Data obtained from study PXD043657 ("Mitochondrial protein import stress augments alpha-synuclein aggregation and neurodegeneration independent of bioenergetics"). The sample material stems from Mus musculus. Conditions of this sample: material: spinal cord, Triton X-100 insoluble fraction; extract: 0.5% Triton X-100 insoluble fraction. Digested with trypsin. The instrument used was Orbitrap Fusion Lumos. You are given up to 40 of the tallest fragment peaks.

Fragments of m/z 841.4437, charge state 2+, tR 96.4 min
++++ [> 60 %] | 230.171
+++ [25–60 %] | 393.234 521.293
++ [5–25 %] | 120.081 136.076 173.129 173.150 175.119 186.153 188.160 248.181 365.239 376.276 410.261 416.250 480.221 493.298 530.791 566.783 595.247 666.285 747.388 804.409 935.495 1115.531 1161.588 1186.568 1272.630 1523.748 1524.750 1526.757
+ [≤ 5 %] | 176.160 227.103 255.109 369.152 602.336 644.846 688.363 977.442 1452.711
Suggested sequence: [TMT6plex]-YQPEGGRDAISIF (highly likely, 85%)
Chemical formula: C73[13C]4H117N18[15N]O23
Error: +3.2 ppm
Backbone bonds with an ion: 5 of 12
From protein: Myelin protein P0 (Mpz, P27573)
Position in protein: 68-80
Measured neutral mass: 1680.873 Da
Specificity: one end was not made by the enzyme
Interpreted peaks: 935.495 is y9; 1161.588 is y11; 393.234 is b1; 521.293 is b2; 747.388 is b4; 804.409 is b5; 566.783 is b8^2; 1272.630 is y12-NH3; 1115.531 is b8-NH3; 1186.568 is b9-NH3; 365.239 is a1; 493.298 is a2; 227.103 is int(PE); 120.081 is immonium F; 136.076 is immonium Y; 230.171 is cleaved tag